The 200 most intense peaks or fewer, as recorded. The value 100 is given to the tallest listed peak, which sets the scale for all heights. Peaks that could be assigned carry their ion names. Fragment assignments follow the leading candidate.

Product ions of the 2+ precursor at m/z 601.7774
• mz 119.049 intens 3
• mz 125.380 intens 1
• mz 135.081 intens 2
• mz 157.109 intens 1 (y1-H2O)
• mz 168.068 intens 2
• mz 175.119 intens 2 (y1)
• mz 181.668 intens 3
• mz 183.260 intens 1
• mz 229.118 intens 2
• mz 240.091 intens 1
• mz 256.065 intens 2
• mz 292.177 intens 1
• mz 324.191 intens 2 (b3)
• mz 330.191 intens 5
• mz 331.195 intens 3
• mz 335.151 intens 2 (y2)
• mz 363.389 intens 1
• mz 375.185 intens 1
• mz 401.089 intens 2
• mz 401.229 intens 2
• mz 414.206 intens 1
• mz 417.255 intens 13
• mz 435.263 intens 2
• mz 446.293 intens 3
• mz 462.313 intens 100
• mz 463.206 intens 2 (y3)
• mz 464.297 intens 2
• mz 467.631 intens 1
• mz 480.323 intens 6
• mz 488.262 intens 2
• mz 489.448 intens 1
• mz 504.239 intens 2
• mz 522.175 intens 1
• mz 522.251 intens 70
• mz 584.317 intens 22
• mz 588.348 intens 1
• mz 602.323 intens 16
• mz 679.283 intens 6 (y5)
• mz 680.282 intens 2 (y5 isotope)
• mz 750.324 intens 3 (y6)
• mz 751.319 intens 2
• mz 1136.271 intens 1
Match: [Gln->pyro-Glu]-QLVEASEQC[Carbamidomethyl]R
Probability correct: 0.90
Modifications: cyclisation to pyroglutamate on the N-terminus and carbamidomethylation on C9; Bonds covered: 6 of 9; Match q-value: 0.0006; Protein match: ESX-1 secretion system protein EccA1 (eccA1, P9WPH9); Organism: Mycobacterium tuberculosis; Observed mass: 1201.540 Da

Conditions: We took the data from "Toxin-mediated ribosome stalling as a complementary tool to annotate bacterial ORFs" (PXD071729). Organism of origin: Mycobacterium tuberculosis H37Rv. Proteolytic enzyme: trypsin. Spectra from Orbitrap Eclipse.